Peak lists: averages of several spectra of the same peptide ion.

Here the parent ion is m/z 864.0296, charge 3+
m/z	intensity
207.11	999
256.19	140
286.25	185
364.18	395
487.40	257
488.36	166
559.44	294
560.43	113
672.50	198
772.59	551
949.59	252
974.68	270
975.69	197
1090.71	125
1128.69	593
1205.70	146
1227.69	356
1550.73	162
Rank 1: AYEMAEDC[+57.0215]ADDDDDMATIAALRK - 0.60 / none of these - 0.40
Interpreted peaks: a2 (207.11) | y2-NH3 (286.25) | b3 (364.18) | y4 (487.40) | y7 (772.59) | y9 (974.68) | y9 13C (975.69)

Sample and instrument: The sample comes from Zea mays. Frag. method: HCD. Low-resolution MS/MS; allow 0.5 m/z on fragment masses.